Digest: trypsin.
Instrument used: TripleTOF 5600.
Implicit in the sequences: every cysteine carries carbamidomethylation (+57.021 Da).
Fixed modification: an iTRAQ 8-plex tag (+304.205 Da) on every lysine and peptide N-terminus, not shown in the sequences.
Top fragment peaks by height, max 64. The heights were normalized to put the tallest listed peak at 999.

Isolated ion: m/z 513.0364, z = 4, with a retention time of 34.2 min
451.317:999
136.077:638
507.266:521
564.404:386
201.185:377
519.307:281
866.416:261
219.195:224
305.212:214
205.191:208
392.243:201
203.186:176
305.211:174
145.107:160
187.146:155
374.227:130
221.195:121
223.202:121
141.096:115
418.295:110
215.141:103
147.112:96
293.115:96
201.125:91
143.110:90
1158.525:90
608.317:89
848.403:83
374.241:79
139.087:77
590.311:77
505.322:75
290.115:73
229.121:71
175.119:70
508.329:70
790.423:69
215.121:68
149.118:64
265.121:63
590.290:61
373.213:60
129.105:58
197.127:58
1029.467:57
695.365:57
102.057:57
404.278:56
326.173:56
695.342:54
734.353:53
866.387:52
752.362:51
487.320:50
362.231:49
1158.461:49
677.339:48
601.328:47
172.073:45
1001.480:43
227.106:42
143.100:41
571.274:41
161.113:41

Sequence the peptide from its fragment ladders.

Precursor record: m/z 513.0364 | charge 4+ | neutral mass 2048.116 Da.

b ladder (N-terminus first), start = proton (1.007):
b1 392.243: +391.236 = S with the terminal +304.21
b2 507.266: +115.023 = D
b3 608.317: +101.051 = T
b4 695.342: +87.025 = S
b5 752.362: +57.020 = G
b6 866.416: +114.054 = N
b7 1029.467: +163.051 = Y
b8 1158.525: +129.058 = E
Mass difference, last b ion to MH+ minus H2O: 872.59 = a gap (residues unknown)

Result: SDTSGNYE{872.59}, incomplete where a mass is shown.

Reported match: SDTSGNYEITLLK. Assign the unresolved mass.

The gap of 872.59 is ITLLK[iTRAQ8plex], calculated 872.600.
Total: 2048.125 Da calculated, 2048.116 Da from the precursor.

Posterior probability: 0.99
What each peak is:
136.08 immonium Y
172.07 int GN
293.12 int YE
305.21 intact tag
392.24 b1
451.32 y1
507.27 b2
564.40 y2
590.31 b3-H2O
608.32 b3
677.34 b4-H2O
695.34 b4
734.35 b5-H2O
752.36 b5
848.40 b6-H2O
866.42 b6
1001.48 a7
1029.47 b7
1158.53 b8